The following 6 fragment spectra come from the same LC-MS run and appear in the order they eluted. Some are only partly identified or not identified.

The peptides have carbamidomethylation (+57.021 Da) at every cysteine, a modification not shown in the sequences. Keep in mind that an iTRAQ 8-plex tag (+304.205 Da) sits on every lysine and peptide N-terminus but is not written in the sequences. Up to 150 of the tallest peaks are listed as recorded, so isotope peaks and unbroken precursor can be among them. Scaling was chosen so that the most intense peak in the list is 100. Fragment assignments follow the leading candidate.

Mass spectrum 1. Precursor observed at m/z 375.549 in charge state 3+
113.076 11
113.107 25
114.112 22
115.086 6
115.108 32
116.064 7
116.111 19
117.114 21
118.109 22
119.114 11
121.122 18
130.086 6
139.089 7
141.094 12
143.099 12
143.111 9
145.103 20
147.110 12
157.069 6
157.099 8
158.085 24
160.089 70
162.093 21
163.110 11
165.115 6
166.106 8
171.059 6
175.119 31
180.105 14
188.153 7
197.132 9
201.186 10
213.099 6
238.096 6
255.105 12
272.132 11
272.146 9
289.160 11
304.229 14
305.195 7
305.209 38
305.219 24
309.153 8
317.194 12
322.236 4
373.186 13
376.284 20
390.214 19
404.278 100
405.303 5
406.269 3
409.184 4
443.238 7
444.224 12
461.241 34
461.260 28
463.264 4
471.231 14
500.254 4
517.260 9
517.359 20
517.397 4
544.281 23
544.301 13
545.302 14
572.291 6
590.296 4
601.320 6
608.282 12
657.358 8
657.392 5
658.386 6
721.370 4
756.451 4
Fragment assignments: 175.119 y1+ | 289.160 y2+ | 390.214 y3+ | 461.241 y4+ | 608.282 y5+ | 721.370 y6+ | 404.278 b1+ | 517.359 b2+ | 272.132 y2-NH3+ | 373.186 y3-NH3+ | 443.238 y4-H2O+ | 444.224 y4-NH3+ | 544.281 y5-CH4SO+ | 305.209 whole tag | 113.107 reporter | 114.112 reporter | 115.108 reporter | 116.111 reporter | 117.114 reporter | 118.109 reporter | 119.114 reporter | 121.122 reporter
Peptide candidates:
* VLM(+15.99)ATNR, possible
* VIM(+15.99)ATNR, possible
Leucine and isoleucine cannot be told apart here.

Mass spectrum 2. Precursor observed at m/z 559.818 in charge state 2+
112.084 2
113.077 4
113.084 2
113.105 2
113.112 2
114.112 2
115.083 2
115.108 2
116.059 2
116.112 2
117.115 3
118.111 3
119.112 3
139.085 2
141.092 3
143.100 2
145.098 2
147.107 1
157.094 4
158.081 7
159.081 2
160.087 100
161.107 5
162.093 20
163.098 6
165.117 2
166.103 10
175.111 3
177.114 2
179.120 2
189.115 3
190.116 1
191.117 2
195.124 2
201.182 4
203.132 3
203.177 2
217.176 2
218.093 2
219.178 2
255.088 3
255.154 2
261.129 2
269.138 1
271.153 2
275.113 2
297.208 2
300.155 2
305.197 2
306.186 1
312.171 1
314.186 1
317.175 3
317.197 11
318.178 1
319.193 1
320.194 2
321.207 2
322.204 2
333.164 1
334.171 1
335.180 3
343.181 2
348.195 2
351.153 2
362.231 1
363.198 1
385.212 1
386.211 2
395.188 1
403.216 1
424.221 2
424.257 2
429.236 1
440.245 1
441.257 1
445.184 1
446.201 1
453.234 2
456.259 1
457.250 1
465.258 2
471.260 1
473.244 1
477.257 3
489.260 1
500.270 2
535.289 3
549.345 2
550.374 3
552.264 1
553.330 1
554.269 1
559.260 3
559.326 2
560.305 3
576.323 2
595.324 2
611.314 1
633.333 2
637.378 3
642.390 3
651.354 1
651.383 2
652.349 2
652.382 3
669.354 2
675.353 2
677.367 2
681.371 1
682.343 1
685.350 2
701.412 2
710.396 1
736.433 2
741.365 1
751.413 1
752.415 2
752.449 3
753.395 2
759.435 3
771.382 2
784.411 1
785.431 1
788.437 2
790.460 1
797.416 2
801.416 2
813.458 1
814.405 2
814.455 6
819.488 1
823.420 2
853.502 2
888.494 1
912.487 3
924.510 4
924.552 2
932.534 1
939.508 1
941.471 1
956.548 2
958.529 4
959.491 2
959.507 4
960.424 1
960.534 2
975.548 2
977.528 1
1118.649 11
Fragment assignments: 642.390 y6+ | 362.231 b1+ | 477.257 b2+ | 576.323 b3+ | 677.367 b4+ | 790.460 b5+ | 312.171 y3-NH3+ | 1118.649 precursor+ | 113.105 reporter | 113.112 reporter | 114.112 reporter | 115.108 reporter | 116.112 reporter | 117.115 reporter | 118.111 reporter | 119.112 reporter
Peptide candidates:
* GDVTIGPR, likely

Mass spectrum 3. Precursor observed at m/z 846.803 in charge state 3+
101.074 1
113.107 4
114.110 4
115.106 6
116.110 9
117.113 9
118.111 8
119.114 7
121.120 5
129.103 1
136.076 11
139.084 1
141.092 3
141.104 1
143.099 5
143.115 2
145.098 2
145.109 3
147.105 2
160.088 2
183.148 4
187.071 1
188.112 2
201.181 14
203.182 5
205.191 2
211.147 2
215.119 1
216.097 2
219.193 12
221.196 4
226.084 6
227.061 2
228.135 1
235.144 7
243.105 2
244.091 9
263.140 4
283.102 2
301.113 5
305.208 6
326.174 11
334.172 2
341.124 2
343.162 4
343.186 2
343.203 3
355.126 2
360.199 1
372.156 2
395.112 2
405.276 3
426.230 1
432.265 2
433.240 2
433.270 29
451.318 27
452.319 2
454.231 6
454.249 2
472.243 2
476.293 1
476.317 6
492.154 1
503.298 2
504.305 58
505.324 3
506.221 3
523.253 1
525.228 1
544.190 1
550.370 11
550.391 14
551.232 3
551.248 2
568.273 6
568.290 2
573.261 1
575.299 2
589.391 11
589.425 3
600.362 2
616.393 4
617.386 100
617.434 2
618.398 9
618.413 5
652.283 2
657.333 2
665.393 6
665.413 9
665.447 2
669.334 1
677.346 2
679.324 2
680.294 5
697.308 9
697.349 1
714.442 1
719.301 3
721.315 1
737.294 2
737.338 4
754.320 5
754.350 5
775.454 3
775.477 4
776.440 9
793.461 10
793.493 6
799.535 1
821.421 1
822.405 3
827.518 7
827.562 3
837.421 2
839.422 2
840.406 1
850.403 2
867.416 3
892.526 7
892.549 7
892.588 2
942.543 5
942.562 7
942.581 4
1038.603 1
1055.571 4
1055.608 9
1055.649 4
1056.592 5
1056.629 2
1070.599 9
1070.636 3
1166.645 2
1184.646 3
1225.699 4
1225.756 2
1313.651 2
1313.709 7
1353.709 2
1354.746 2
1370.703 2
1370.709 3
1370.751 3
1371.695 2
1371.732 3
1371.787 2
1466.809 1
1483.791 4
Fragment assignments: 451.318 y1+ | 550.391 y2+ | 665.413 y3+ | 793.461 y4+ | 892.549 y5+ | 1055.608 y6+ | 1225.699 y8+ | 1354.746 y9+ | 433.270 b1+ | 504.305 b2+ | 617.386 b3+ | 714.442 b4+ | 827.518 b5+ | 942.562 b6+ | 1070.599 b7+ | 1184.646 b8+ | 1313.709 b9+ | 1370.709 b10+ | 1483.791 b11+ | 775.454 y4-H2O+ | 776.440 y4-NH3+ | 600.362 b3-NH3+ | 1166.645 b8-H2O+ | 1353.709 b10-NH3+ | 405.276 a1+ | 476.317 a2+ | 589.391 a3+ | 799.535 a5+ | 187.071 int. EG | 216.097 int. DQ-CO | 228.135 int. VQ | 235.144 int. YV-CO | 243.105 int. QN | 244.091 int. DQ | 263.140 int. YV | 283.102 int. NEG-H2O | 301.113 int. NEG | 334.172 int. GIY | 343.162 int. VQD | 433.240 int. GIYV | 454.231 int. PLDQ | 506.221 int. YVQD | 568.273 int. PLDQN | 697.308 int. PLDQNE | 136.076 imm(Y) | 113.107 reporter | 114.110 reporter | 115.106 reporter | 116.110 reporter | 117.113 reporter | 118.111 reporter | 119.114 reporter | 121.120 reporter | 452.319 y1+ iso1
Peptide candidates:
* QAIPLDQNEGIYVQDVK, confident
PTMs: only the fixed ones | Calculated monoisotopic mass: 2537.3951 Da | Share of listed intensity explained: 62%

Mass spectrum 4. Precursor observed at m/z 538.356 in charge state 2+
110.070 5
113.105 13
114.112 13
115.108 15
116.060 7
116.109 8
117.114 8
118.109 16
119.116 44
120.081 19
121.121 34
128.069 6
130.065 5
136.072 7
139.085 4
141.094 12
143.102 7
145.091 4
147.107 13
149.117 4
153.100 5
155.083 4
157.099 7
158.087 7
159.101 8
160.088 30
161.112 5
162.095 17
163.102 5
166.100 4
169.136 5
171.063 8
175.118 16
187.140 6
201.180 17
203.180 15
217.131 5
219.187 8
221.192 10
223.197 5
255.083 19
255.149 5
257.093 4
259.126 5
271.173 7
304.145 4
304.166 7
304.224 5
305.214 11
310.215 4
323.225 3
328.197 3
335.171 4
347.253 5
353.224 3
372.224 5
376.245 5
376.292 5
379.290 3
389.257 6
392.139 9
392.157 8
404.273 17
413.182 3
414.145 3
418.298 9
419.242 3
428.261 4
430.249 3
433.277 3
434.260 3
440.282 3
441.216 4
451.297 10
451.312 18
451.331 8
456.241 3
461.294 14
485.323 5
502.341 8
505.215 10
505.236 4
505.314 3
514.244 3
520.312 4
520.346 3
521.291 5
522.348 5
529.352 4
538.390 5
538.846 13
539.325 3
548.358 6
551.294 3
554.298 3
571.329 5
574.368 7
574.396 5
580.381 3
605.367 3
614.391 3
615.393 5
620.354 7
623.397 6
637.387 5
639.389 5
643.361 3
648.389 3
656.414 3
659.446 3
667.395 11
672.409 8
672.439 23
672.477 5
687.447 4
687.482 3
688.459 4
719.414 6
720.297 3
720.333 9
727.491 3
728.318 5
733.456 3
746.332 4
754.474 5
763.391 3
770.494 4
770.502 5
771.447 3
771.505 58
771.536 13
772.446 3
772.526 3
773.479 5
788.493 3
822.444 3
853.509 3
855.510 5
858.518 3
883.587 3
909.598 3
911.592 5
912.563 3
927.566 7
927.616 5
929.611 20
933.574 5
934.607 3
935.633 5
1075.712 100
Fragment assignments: 175.118 y1+ | 389.257 y3+ | 502.341 y4+ | 672.439 y6+ | 404.273 b1+ | 461.294 b2+ | 574.396 b3+ | 687.482 b4+ | 271.173 y2-NH3+ | 372.224 y3-NH3+ | 770.502 b5-H2O+ | 883.587 b6-H2O+ | 376.292 a1+ | 529.352 precursor-H2O++ | 1075.712 precursor+ | 305.214 whole tag | 113.105 reporter | 114.112 reporter | 115.108 reporter | 116.109 reporter | 117.114 reporter | 118.109 reporter | 119.116 reporter | 121.121 reporter
Peptide candidates:
* VGILTLR, probable
PTMs: only the fixed ones | Calculated monoisotopic mass: 1074.7068 Da | Share of listed intensity explained: 32%

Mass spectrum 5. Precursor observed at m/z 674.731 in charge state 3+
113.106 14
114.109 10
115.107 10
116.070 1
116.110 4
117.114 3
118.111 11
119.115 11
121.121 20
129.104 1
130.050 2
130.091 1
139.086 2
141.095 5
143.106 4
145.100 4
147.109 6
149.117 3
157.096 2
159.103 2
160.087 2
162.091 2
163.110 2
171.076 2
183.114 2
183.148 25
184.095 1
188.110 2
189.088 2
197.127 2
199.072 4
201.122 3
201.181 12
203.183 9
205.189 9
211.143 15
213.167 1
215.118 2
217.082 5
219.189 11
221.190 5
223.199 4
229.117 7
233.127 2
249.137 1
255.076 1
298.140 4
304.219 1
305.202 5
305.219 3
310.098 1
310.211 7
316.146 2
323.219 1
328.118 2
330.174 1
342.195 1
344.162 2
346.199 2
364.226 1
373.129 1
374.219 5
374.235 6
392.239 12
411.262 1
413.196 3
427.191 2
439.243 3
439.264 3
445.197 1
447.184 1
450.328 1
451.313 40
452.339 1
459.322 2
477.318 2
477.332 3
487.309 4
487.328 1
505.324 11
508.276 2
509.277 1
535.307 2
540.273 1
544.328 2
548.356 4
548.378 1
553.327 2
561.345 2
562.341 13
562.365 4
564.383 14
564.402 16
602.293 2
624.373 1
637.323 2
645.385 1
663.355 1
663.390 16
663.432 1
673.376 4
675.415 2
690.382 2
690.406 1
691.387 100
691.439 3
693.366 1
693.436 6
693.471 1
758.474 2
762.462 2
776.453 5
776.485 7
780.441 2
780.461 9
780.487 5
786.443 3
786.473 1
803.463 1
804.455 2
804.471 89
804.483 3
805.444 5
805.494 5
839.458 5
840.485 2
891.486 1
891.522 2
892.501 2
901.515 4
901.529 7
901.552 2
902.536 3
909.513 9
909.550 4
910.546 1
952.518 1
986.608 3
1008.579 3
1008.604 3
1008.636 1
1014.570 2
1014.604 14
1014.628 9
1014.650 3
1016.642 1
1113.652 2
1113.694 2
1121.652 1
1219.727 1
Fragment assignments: 451.313 y1+ | 564.402 y2+ | 693.436 y3+ | 780.487 y4+ | 909.513 y5+ | 1008.579 y6+ | 1121.652 y7+ | 561.345 y7++ | 392.239 b1+ | 505.324 b2+ | 562.341 b3+ | 691.387 b4+ | 804.471 b5+ | 901.529 b6+ | 1014.604 b7+ | 1113.694 b8+ | 762.462 y4-H2O+ | 891.522 y5-H2O+ | 892.501 y5-NH3+ | 487.309 b2-H2O+ | 544.328 b3-H2O+ | 786.473 b5-H2O+ | 477.332 a2+ | 663.390 a4+ | 986.608 a7+ | 183.148 int. IP-CO | 201.122 int. VE-CO | 211.143 int. IP | 217.082 int. ES | 229.117 int. VE | 310.211 int. PIV | 316.146 int. VES | 113.106 reporter | 114.109 reporter | 115.107 reporter | 116.110 reporter | 117.114 reporter | 118.111 reporter | 119.115 reporter | 121.121 reporter | 902.536 b6+ iso1
Peptide candidates:
* SLGEIPIVESEIK, confident
PTMs: only the fixed ones | Calculated monoisotopic mass: 2021.1870 Da | Share of listed intensity explained: 62%

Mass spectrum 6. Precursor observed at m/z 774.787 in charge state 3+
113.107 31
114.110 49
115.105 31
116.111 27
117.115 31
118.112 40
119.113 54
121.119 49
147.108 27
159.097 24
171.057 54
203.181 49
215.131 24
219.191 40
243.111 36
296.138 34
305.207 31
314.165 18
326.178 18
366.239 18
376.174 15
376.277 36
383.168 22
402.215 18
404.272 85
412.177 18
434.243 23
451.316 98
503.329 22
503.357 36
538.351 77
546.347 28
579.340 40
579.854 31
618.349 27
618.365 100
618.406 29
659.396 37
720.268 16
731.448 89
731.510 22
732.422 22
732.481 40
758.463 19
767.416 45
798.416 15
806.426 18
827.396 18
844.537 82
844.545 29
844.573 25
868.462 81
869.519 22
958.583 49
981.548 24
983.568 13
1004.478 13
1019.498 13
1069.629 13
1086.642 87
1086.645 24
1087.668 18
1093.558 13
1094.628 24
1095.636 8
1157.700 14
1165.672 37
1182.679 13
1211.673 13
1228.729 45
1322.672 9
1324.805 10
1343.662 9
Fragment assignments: 451.316 y1+ | 538.351 y2+ | 767.416 y4+ | 868.462 y5+ | 981.548 y6+ | 1094.628 y7+ | 1165.672 y8+ | 404.272 b1+ | 503.357 b2+ | 618.365 b3+ | 731.448 b4+ | 844.545 b5+ | 958.583 b6+ | 1086.645 b7+ | 1157.700 b8+ | 1228.729 b9+ | 1069.629 b7-NH3+ | 1211.673 b9-NH3+ | 376.277 a1+ | 113.107 reporter | 114.110 reporter | 115.105 reporter | 116.111 reporter | 117.115 reporter | 118.112 reporter | 119.113 reporter | 121.119 reporter | 1095.636 y7+ iso1
Peptide candidates:
* VVDLLNQAALITNDSK, confident
PTMs: only the fixed ones | Calculated monoisotopic mass: 2321.3416 Da | Share of listed intensity explained: 51%

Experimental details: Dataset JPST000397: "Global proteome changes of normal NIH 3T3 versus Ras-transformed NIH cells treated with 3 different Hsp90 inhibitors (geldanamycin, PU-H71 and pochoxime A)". The biological material was derived from Mus musculus. Digestion protease: trypsin. The measurements were made on TripleTOF 5600.